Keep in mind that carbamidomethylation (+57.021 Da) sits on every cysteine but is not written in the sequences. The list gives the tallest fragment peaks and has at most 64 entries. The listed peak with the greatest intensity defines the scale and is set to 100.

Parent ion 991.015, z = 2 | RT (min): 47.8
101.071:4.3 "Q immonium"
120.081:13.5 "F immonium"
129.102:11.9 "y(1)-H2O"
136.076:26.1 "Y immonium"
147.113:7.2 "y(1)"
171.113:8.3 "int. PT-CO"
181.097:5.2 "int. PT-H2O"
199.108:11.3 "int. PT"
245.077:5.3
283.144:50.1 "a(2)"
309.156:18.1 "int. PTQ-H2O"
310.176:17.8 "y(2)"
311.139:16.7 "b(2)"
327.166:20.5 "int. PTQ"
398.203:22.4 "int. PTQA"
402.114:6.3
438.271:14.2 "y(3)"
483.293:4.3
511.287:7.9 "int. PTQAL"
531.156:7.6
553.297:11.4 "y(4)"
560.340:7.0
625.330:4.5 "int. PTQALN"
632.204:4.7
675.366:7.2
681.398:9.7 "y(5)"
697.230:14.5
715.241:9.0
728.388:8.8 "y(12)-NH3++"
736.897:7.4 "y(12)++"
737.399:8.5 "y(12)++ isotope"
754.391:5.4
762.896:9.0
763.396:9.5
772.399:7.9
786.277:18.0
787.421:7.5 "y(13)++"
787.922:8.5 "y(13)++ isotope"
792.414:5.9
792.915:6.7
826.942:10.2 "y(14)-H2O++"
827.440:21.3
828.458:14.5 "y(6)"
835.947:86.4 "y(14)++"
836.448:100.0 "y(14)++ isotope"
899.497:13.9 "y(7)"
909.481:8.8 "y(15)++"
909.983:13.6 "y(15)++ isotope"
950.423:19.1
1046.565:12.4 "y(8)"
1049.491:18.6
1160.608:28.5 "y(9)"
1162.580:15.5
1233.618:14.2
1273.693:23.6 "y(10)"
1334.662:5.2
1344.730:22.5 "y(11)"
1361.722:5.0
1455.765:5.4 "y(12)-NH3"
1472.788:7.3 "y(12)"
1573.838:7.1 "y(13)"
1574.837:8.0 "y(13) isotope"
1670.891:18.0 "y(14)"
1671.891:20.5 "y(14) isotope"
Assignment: YFPTQALNFAFKDKYK
Match confidence: 99%
Mods: none; Elemental formula: C97H137N21O24; Theoretical neutral mass: 1980.0145 Da; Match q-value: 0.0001; Measured neutral mass: 1980.015 Da; Order not shown by the fragments: none

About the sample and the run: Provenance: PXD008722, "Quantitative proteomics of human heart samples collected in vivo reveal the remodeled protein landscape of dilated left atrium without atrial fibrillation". Sampled organism(s): Homo sapiens. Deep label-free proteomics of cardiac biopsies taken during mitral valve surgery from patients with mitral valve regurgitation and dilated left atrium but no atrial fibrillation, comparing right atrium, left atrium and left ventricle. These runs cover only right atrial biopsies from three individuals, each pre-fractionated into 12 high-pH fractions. Sample details: material: right atrium biopsy; clinical group: mitral valve regurgitation; fraction: 7. The protease used was trypsin. Acquired on Q Exactive with HCD.